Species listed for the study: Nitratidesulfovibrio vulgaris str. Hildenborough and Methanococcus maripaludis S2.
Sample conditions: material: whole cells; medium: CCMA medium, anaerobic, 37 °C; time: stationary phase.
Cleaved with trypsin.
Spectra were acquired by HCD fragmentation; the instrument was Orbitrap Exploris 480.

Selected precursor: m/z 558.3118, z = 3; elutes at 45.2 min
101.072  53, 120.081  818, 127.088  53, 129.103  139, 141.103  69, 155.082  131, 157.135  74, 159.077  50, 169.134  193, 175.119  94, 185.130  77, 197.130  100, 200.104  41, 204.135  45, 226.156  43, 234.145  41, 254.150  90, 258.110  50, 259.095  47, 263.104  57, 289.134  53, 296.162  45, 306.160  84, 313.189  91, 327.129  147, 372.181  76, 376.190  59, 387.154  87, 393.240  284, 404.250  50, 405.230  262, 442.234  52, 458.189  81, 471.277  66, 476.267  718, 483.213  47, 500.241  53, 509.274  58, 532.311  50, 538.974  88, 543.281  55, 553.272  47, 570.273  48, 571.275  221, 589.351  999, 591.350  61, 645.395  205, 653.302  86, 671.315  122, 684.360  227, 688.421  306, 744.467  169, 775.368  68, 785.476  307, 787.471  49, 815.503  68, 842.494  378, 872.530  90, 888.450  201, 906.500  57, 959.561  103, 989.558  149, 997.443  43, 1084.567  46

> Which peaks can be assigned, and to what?
  175.119 y1 +R
  306.160 y2 +M
  405.230 y3 +V
  476.267 y4 +A
  589.351 y5 +L
  688.421 y6 +V
  785.476 y7 +P
  393.240 y7^2
  842.494 y8 +G
  989.558 y9 +F
  185.130 b2 +IA
  313.189 b3 +Q
  442.234 b4 +E
  571.275 b5 +E
  684.360 b6 +I
  888.450 b8 +FG
  1084.567 b10 +PV
  289.134 y2-17
  296.162 b3-17
  157.135 a2
  543.281 a5
  127.088 int. GP-28
  155.082 int. GP
  169.134 int. PV-28
  197.130 int. PV
  200.104 int. AQ
  254.150 int. GPV
  258.110 int. QE
  259.095 int. EE
  372.181 int. EEI
  387.154 int. QEE
  458.189 int. AQEE
  500.241 int. QEEI
  101.072 imm. Q
  120.081 imm. F

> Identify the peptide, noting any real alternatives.
IAQEEIFGPVLAVMR
How sure: near certain, 99%

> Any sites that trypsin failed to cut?
None.

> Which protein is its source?
L-glutamate gamma-semialdehyde dehydrogenase (putA, Q725V6, Nitratidesulfovibrio vulgaris), residues 887 to 901.

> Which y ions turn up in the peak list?
y1, y2, y3, y4, y5, y6, y7, y8 and y9.

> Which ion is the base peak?
The peak at m/z 589.351 comes from y5, that is, the last 5 residues (LAVMR), charge 1+.